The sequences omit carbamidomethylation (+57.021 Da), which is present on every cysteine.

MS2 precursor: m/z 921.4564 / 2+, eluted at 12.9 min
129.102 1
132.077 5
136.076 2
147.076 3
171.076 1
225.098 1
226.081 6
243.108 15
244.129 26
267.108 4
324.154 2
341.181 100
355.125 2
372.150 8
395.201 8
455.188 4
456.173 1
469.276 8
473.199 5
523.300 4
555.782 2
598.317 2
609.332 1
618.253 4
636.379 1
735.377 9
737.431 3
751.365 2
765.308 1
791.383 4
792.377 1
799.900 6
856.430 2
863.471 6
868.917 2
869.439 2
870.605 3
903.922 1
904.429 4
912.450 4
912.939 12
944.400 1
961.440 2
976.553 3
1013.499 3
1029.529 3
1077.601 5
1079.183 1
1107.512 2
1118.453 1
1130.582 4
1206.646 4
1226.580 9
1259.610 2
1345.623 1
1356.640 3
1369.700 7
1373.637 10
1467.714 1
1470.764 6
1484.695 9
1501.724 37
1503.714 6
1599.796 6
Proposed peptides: {"NQETYETLKHEKPPQ": "very strong, 99%"}
Mods: none | Elemental formula: C80H124N22O28 | Precursor error: +1.5 ppm | Explained intensity: 85% | Bonds covered: 13 of 14 | Observed mass: 1840.898 Da | Order not fixed by the main ion series: N1-Q2
What each peak is:
immonium Y	136.076
y1	147.076
b2-H2O	225.098
b2-NH3	226.081
b2	243.108
y2	244.129
internal HE	267.108
y3-NH3	324.154
y3	341.181
b3-NH3	355.125
b3	372.150
internal KHE	395.201
b4-H2O	455.188
b4-NH3	456.173
y4	469.276
b4	473.199
internal KHEK	523.300
y5	598.317
b5-H2O	618.253
y6	735.377
b12^2+	751.365
b6	765.308
b13-NH3^2+	791.383
b13^2+	799.900
y7	863.471
parent-H2O^2+	912.450
parent-NH3^2+	912.939
y8	976.553
y9	1077.601
y10	1206.646
b10-H2O	1226.580
y11	1369.700
b11	1373.637
y12	1470.764
b12-NH3	1484.695
b12	1501.724
y13	1599.796

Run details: Taxonomy: Homo sapiens. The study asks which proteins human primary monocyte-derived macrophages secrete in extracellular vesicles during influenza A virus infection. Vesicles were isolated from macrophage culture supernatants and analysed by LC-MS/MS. The sample: material: extracellular vesicles from monocyte-derived macrophages. Fragmentation was carried out by HCD.